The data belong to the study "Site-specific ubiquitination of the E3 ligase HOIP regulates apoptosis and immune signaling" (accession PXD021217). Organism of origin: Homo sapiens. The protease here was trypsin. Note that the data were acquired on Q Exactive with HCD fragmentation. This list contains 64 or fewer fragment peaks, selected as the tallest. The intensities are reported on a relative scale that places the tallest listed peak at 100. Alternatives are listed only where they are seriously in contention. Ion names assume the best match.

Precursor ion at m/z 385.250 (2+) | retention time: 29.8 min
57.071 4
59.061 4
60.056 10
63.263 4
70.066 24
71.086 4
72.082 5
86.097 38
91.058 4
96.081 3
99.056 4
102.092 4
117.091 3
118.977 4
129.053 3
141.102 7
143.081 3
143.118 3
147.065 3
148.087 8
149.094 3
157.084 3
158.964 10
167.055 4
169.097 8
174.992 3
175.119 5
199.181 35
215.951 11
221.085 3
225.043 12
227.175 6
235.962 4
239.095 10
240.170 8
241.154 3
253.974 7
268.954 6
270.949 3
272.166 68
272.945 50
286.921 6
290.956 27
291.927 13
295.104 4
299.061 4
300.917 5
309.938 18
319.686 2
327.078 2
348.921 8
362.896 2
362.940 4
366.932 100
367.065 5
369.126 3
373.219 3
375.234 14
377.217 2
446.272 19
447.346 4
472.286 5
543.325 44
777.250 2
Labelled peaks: {"immonium P": 70.066, "immonium V": 72.082, "immonium L/I": 86.097, "y1": 175.119, "a2": 199.181, "b2": 227.175, "y5^2": 272.166, "y3": 375.234, "y4": 446.272, "y5": 543.325}
Assignment: LIPAVTR [moderate, 80%]; else other [very low, 20%]